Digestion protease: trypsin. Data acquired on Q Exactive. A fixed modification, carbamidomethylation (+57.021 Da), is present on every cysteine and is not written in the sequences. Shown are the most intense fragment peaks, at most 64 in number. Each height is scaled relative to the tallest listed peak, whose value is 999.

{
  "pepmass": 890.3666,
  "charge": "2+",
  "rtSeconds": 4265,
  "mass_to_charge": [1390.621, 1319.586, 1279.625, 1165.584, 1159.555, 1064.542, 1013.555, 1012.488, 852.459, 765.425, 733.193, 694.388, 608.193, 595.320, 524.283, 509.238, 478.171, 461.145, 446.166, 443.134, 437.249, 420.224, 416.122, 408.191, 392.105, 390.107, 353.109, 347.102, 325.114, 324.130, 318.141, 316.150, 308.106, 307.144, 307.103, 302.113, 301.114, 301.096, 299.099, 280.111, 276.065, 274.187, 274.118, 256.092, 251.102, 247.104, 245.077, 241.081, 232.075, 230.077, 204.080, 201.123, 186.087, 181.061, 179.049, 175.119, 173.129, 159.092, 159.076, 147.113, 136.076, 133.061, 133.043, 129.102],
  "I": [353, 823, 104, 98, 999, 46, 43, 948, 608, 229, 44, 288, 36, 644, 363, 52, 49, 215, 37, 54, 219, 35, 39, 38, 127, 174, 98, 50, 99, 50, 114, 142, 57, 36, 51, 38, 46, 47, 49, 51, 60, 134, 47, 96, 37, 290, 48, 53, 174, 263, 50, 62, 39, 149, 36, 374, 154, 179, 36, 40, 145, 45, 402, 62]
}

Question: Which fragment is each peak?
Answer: 175.119 y1, 274.187 y2, 437.249 y3, 524.283 y4, 595.320 y5, 694.388 y6, 765.425 y7, 852.459 y8, 1012.488 y9, 1159.555 y10, 1319.586 y11, 1390.621 y12, 230.077 b3, 390.107 b4, 461.145 b5, 420.224 y3-NH3, 443.134 b5-H2O, 159.076 int SA, 204.080 int CA-CO, 232.075 int CA, 251.102 int SY, 276.065 int DC, 280.111 int CF-CO, 308.106 int CF, 347.102 int DCA, 392.105 int CAC, 133.043 C(cam) immonium, 136.076 Y immonium

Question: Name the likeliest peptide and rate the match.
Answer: GGDCACFCSAVASYVR
Certainty: confident

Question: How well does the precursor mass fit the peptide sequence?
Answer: Error +0.7 ppm vs. calculated m/z 890.3660.